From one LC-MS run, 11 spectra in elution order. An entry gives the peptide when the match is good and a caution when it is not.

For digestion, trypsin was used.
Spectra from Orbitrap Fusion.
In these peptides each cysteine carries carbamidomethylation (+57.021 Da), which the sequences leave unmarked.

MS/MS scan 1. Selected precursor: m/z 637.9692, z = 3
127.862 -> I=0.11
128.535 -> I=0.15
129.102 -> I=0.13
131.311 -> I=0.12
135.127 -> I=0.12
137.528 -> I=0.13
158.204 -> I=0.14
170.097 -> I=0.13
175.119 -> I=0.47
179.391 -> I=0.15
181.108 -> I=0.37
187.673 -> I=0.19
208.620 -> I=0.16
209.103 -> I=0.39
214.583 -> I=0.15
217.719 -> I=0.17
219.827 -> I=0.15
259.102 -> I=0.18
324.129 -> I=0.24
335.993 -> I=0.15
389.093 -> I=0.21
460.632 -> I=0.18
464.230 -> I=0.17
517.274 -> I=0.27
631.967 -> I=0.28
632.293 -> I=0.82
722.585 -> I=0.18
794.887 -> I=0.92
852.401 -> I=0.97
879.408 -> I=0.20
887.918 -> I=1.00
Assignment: HADSRPANSSEKDNIDR - 0.90
Modifications: none
Molecular formula: C75H122N28O31
Stretches of unproven order: S4-K12, N14-D16
Ion assignments:
- y1, 175.119
- y4, 517.274
- y5, 632.293
- y14 2+, 794.887
- y15 2+, 852.401
- y16 2+, 887.918
- b2, 209.103
- b3, 324.129
- y16-NH3 2+, 879.408
- a2, 181.108
- parent-H2O 3+, 631.967

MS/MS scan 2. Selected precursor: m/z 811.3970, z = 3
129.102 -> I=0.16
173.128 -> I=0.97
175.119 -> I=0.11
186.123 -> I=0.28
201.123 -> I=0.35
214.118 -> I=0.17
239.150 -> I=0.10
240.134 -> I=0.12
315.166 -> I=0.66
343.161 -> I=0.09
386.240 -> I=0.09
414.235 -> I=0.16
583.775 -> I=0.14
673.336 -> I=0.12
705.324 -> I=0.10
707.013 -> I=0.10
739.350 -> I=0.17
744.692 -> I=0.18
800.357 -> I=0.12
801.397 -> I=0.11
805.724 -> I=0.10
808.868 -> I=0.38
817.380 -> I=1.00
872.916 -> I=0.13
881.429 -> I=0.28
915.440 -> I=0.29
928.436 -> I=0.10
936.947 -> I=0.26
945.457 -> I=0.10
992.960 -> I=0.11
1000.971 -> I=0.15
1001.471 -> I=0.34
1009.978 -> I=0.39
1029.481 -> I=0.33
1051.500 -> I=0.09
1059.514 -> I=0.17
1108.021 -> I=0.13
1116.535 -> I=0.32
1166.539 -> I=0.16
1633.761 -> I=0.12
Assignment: no confident match

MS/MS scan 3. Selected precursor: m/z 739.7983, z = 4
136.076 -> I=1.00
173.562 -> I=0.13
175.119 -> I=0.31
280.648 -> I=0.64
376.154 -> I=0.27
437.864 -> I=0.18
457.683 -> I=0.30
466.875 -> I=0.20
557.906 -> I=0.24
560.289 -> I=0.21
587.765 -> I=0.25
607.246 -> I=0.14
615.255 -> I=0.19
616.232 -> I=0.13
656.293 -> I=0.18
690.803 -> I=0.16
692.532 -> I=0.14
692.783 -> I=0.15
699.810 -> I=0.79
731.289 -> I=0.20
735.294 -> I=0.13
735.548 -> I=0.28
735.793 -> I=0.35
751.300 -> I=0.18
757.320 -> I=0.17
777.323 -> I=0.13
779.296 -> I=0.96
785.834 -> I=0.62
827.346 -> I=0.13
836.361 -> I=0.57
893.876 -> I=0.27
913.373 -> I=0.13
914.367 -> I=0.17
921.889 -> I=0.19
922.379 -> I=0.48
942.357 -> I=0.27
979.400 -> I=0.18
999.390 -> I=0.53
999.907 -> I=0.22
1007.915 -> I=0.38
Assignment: GDDRDGYYGNGDTGDSHQQNEN(deam)GGRDR - 0.95
Modifications: deamidation on N22
Molecular formula: C114H166N42O52
Stretches of unproven order: G1-G6, Q18-N22, G23-D26
Ion assignments:
- y1, 175.119
- y5, 560.289
- y5 2+, 280.648
- y10 2+, 587.765
- y11 2+, 656.293
- y11 3+, 437.864
- y12 2+, 699.810
- y12 3+, 466.875
- y13 2+, 757.320
- y14 2+, 785.834
- y15 2+, 836.361
- y15 3+, 557.906
- y16 2+, 893.876
- y17 2+, 922.379
- y17 3+, 615.255
- y18 2+, 979.400
- y19 2+, 1007.915
- b6, 616.232
- b7, 779.296
- b8, 942.357
- y12-H2O 2+, 690.803
- y14-NH3 2+, 777.323
- y15-H2O 2+, 827.346
- y17-H2O 2+, 913.373
- a7, 751.300
- a8, 914.367
- parent-H2O 4+, 735.294
- parent-NH3 4+, 735.548
- imm(Y), 136.076
- parent-NH3 4+ M+1, 735.793

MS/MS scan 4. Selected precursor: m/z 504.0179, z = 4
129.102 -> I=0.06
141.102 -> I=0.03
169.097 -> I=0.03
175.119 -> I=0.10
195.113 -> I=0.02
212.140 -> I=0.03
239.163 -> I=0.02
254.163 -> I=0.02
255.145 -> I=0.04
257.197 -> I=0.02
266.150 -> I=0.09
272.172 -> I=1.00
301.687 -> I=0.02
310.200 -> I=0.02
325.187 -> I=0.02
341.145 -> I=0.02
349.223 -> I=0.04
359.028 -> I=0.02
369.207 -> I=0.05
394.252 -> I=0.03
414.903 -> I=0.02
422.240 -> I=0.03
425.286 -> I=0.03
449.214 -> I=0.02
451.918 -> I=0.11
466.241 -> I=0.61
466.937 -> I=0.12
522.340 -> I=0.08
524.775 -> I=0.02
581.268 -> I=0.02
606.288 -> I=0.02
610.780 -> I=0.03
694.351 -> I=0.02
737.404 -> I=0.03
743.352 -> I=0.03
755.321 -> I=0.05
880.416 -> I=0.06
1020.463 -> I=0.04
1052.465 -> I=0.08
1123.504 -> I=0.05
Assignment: KKPPAPAGN(deam)GELDPPRDPR - 0.75
Ion assignments:
- y1, 175.119
- y2, 272.172
- y6, 737.404
- y6 2+, 369.207
- b2, 257.197
- b2 2+, 129.102
- b5, 522.340
- b6 2+, 310.200
- b11 2+, 524.775
- y2-H2O, 254.163
- y2-NH3, 255.145
- b6-NH3 2+, 301.687
- internal PA-CO, 141.102
- internal PA, 169.097
- internal PP, 195.113
- internal PPA, 266.150
- internal PAGN(deam), 341.145
- internal DPPR, 466.241

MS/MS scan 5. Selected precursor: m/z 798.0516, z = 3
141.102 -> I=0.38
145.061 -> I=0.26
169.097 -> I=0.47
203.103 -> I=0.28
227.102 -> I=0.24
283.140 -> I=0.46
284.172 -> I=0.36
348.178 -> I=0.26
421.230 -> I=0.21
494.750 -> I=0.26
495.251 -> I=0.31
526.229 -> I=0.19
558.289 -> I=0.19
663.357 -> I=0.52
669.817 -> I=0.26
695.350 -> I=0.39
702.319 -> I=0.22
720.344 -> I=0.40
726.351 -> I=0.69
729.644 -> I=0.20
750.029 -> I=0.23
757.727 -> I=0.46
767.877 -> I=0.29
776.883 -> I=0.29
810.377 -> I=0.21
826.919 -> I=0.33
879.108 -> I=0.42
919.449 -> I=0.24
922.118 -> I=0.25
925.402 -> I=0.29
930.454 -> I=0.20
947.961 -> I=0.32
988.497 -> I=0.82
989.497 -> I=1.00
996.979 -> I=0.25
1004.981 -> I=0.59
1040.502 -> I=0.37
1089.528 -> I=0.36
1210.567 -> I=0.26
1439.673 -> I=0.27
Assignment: no peptide assigned

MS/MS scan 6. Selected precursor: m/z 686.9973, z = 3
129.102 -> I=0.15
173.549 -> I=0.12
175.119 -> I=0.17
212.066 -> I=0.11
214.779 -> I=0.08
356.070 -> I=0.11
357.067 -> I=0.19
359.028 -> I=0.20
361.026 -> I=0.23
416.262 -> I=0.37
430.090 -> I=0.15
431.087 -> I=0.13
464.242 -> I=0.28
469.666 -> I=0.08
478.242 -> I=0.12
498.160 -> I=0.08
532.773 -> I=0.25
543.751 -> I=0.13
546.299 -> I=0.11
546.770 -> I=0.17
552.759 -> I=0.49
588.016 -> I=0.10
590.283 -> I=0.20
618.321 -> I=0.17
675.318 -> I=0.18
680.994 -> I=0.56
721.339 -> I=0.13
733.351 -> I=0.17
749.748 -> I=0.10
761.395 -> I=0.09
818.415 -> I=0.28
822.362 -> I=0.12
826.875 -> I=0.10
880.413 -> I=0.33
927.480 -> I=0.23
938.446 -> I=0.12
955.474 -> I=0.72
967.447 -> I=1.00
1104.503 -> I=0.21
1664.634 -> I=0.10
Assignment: KFLEQSGHHNFDSDQIR isolated at M+1 - 0.50; alternatively KFLEQSGHHN(deam)FDSDQIR - 0.40
Ion assignments under the best match:
- y1, 175.119
- y3, 416.262
- y5, 618.321
- y6, 733.351
- y7, 880.413
- b8, 927.480
- b8 2+, 464.242
- b9 2+, 532.773
- parent-NH3 3+, 680.994

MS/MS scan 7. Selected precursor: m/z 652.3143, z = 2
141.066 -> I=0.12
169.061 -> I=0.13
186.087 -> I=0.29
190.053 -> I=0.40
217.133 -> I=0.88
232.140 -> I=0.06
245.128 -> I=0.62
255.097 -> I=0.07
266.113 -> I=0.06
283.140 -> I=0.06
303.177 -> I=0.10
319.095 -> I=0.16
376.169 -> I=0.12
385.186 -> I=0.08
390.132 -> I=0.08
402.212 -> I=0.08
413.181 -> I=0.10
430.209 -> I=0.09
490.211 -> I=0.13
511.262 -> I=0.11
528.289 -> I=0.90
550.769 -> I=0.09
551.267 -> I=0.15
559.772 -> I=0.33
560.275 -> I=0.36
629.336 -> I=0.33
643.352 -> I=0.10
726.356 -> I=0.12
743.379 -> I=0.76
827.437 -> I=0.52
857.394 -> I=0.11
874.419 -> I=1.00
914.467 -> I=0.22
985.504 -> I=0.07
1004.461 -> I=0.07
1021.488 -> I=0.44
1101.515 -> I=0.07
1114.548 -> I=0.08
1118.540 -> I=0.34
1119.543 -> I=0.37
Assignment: ANPFMNTPQRQ - 0.99
Modifications: none
Molecular formula: C55H86N18O17S
Stretches of unproven order: A1-N2, P8-Q9, R10-Q11
Ion assignments:
- y2, 303.177
- y4, 528.289
- y5, 629.336
- y6, 743.379
- y7, 874.419
- y8, 1021.488
- y9, 1118.540
- y9 2+, 559.772
- b2, 186.087
- b3, 283.140
- b4, 430.209
- y4-NH3, 511.262
- y6-NH3, 726.356
- y7-NH3, 857.394
- y8-NH3, 1004.461
- y9-NH3, 1101.515
- y9-H2O 2+, 550.769
- b2-NH3, 169.061
- b3-NH3, 266.113
- b4-NH3, 413.181
- a4, 402.212
- internal PF-CO, 217.133
- internal PF, 245.128
- internal PFM, 376.169
- internal NPFM, 490.211
- y9 2+ M+1, 560.275
- y9 M+1, 1119.543

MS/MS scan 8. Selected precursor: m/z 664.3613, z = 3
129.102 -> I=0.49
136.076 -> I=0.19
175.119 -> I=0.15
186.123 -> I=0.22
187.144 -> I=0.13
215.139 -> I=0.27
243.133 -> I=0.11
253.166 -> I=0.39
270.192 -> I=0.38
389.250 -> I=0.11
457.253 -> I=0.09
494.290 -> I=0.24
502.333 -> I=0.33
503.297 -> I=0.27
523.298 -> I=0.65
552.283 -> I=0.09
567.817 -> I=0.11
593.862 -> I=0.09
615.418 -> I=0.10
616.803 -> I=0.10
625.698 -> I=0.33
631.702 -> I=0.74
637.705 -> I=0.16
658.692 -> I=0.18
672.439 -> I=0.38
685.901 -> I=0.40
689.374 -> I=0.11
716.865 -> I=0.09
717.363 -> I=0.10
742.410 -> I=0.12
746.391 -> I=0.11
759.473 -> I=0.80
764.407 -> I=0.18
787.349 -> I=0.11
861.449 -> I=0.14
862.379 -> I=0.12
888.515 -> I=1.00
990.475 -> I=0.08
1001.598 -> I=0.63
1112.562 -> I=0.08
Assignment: LRPSS(ph)PSGKLESGIILTR - 0.90; alternatively LRPS(ph)SPSGKLESGIILTR - 0.10
Modifications: phosphorylation on S5
Molecular formula: C83H148N25O29P
Stretches of unproven order: L1-R2, P3-S5, P6-S7, L16-T17
Ion assignments under the best match:
- y1, 175.119
- y3, 389.250
- y4, 502.333
- y5, 615.418
- y6, 672.439
- y7, 759.473
- y8, 888.515
- y9, 1001.598
- y11 2+, 593.862
- y13 2+, 685.901
- y16 2+, 861.449
- b2, 270.192
- b8, 862.379
- b9, 990.475
- b10 2+, 552.283
- b11 2+, 616.803
- y3-H2O 2+, 186.123
- b2-NH3, 253.166
- b5-H3PO4, 523.298
- b7-H2O, 787.349
- b8-H3PO4, 764.407
- b10-H3PO4 2+, 503.297
- b11-H3PO4 2+, 567.817
- parent-H3PO4 3+, 631.702
- internal LT-CO, 187.144
- internal LT, 215.139
- internal LE, 243.133

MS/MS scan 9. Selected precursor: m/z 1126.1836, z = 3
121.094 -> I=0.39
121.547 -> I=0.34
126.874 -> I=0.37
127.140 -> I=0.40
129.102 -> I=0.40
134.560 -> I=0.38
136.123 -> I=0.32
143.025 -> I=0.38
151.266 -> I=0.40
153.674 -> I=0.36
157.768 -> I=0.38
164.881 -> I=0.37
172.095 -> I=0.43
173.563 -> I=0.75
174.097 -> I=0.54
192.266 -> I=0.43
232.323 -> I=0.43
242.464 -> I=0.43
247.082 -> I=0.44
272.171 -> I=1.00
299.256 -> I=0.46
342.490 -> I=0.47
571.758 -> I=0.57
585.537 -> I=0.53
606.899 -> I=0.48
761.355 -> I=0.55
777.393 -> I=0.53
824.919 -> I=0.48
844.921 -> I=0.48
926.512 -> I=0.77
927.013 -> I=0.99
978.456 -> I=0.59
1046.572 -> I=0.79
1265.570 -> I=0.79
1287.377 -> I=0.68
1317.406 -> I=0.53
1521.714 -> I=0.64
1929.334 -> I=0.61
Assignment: NTTGKPEDGNQPLIM(ox)DQPSAATDSNGTAFEPR isolated at M+1 - 0.55
Ion assignments:
- y2, 272.171
- y7, 777.393
- y9, 978.456
- y12, 1265.570
- b11 2+, 571.758
- y29-NH3 2+, 1521.714

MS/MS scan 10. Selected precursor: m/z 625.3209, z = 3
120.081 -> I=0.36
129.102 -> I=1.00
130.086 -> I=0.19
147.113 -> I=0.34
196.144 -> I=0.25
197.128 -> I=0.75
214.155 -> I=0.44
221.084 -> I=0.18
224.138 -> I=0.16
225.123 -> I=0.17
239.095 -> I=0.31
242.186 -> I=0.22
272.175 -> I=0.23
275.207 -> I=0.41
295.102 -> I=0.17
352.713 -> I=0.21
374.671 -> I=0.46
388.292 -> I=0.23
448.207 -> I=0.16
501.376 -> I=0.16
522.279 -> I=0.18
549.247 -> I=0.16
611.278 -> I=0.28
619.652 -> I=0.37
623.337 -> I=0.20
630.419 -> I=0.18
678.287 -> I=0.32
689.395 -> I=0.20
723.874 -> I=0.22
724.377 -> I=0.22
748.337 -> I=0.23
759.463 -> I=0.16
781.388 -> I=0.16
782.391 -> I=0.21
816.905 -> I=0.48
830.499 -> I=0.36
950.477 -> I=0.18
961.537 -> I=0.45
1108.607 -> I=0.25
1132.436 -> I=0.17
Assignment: none found

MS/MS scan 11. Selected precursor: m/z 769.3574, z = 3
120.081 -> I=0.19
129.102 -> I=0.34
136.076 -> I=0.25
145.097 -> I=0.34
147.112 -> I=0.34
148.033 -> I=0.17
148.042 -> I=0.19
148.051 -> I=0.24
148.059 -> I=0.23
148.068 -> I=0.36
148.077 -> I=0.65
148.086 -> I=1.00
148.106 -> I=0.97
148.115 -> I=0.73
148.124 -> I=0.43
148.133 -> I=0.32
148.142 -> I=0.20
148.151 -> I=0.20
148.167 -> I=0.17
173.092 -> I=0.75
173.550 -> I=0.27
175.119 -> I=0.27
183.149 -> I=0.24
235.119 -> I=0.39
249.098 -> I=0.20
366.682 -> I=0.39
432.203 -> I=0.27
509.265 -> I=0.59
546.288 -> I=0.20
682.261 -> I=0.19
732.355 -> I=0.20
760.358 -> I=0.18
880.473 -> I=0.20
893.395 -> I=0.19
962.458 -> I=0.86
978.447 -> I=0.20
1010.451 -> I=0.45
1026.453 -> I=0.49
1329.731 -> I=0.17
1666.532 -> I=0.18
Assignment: TALPHNVFHMMPEDVTYM(ox)R isolated at M+1 - 0.80; alternatively TALPHNVFHMM(ox)PEDVTYMR isolated at M+1 - 0.05
Ion assignments under the best match:
- y1, 175.119
- y8, 1026.453
- y14 2+, 893.395
- y16 2+, 1010.451
- b2, 173.092
- b8, 880.473
- b9 2+, 509.265
- y8-CH4SO, 962.458
- y16-CH4SO 2+, 978.447
- a2, 145.097
- internal PHNVFH, 732.355
- imm(F), 120.081
- imm(Y), 136.076